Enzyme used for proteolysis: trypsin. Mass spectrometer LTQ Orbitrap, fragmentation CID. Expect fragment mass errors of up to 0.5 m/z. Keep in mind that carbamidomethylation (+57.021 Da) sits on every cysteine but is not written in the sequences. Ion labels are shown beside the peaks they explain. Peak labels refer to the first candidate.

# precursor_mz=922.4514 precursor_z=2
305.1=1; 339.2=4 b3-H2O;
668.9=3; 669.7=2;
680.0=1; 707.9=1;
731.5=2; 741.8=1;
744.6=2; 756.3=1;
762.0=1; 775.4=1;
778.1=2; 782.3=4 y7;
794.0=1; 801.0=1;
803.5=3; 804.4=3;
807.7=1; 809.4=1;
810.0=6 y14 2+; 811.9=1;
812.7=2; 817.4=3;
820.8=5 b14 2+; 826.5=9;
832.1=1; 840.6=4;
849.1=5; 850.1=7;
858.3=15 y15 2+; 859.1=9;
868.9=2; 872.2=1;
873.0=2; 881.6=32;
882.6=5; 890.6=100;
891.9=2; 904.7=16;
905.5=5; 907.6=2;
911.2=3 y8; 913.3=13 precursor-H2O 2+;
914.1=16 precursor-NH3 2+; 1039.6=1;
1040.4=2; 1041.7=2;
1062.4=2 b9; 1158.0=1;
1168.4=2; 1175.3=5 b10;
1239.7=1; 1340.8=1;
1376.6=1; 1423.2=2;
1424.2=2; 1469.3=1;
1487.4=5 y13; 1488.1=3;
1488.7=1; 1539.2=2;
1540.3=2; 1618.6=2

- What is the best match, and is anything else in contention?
  KPMM[+15.9949]TAKEEISNYTGK, 90%; KPM[+15.9949]MTAKEEISNYTGK, 5%
These differ only in where the modification sits.

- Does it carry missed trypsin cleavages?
  1; cleavage was missed after K7.

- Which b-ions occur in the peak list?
  b9, b10 and b14.

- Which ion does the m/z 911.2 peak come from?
  m/z 911.2: y8, the last 8 residues (EISNYTGK), charge 1+.